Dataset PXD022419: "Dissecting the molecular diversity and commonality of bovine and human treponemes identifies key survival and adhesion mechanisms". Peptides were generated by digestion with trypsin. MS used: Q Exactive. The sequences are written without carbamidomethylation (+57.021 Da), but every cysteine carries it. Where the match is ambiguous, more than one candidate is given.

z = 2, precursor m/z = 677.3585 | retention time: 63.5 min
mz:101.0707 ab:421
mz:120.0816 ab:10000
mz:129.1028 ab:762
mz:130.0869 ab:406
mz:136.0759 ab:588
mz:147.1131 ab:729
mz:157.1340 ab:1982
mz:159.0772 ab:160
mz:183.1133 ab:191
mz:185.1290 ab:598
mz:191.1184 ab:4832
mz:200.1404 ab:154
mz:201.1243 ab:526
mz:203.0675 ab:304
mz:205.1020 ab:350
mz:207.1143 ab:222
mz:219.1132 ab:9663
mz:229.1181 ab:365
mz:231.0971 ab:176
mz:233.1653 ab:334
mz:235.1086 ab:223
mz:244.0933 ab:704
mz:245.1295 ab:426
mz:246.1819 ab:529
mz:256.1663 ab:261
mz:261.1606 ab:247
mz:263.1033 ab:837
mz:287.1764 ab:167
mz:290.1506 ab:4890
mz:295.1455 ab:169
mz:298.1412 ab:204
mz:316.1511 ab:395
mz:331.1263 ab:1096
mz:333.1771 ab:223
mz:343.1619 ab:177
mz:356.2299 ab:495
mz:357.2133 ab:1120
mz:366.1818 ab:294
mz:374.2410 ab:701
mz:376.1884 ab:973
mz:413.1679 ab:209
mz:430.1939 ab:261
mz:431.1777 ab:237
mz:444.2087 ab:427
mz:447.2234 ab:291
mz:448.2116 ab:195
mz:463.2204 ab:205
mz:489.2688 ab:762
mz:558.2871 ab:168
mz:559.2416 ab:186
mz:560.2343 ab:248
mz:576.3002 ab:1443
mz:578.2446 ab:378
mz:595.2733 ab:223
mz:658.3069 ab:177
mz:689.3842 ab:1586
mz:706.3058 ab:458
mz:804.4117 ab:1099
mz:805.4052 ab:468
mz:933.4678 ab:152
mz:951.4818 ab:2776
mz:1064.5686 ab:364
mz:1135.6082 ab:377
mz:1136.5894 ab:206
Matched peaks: imm(Q) 101.0707 | imm(F) 120.0816 | y1-H2O 129.1028 | y1-NH3 130.0869 | y1 147.1131 | internal-AI-CO 157.1340 | internal-LS-H2O 183.1133 | internal-AI 185.1290 | a2 191.1184 | internal-LS 201.1243 | internal-SD 203.0675 | b2 219.1132 | internal-DL 229.1181 | internal-IF-CO 233.1653 | internal-FD-CO 235.1086 | internal-DQ 244.0933 | y2 246.1819 | internal-AAI 256.1663 | internal-IF 261.1606 | internal-FD 263.1033 | b3 290.1506 | internal-DLS-H2O 298.1412 | internal-DLS 316.1511 | internal-SDQ 331.1263 | internal-DQV 343.1619 | y3-H2O 356.2299 | y3-NH3 357.2133 | y3 374.2410 | internal-IFD 376.1884 | internal-SDQV 430.1939 | internal-DLSD 431.1777 | internal-LSDQ 444.2087 | internal-AIFD 447.2234 | internal-FDLS 463.2204 | y4 489.2688 | y5-H2O 558.2871 | y5 576.3002 | y6 689.3842 | y7 804.4117 | y8-H2O 933.4678 | y8 951.4818 | y9 1064.5686 | y10 1135.6082
ID: FAAIFDLSDQVK
Reliability: 99%
Other possibilities: -
Modified residues: none
Theoretical neutral mass: 1352.6976 Da
Matched intensity: 91%
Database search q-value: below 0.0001
Precursor neutral mass: 1352.702 Da